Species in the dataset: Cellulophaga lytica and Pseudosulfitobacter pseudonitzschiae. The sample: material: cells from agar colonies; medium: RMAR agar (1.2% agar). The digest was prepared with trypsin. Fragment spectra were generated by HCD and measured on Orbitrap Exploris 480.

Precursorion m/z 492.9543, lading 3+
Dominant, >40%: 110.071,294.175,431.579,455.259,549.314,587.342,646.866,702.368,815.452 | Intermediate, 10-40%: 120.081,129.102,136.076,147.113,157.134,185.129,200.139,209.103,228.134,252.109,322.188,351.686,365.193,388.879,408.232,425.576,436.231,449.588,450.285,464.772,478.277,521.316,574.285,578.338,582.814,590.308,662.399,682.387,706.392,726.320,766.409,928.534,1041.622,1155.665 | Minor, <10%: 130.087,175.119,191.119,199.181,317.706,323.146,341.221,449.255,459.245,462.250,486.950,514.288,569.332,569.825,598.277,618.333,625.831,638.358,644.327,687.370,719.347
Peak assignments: 110.071 = imm. H, 120.081 = imm. F, 129.102 = y1-H2O, 130.087 = y1-NH3, 147.113 = y1, 157.134 = a2, 185.129 = b2, 200.139 = internal-NL-CO, 209.103 = internal-AH, 228.134 = internal-NL, 252.109 = internal-HN, 294.175 = y4^2, 322.188 = b3, 323.146 = internal-AHN, 341.221 = internal-NLI, 351.686 = y5^2, 365.193 = internal-HNL, 408.232 = y6^2, 431.579 = y10^3, 436.231 = b4, 450.285 = y3, 455.259 = y11^3, 464.772 = y7^2, 478.277 = internal-HNLI, 486.950 = parent-H2O^3, 514.288 = b9^2, 521.316 = y8^2, 549.314 = b5, 569.332 = y9-H2O^2, 569.825 = y9-NH3^2, 578.338 = y9^2, 587.342 = y4, 638.358 = y10-NH3^2, 646.866 = y10^2, 662.399 = b6, 682.387 = y11^2, 702.368 = y5, 815.452 = y6, 928.534 = y7, 1041.622 = y8, 1155.665 = y9
First choice: IAHNLIIDHFRK
Assignment confidence: 99%
Formula: C68H109N21O16
Precursor error: +3.3 ppm
Bond coverage: 10 of 11
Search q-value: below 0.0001
Protein: RNA polymerase, sigma-24 subunit, ECF subfamily (Celly_2731, F0RAI5)
Residues: 80-91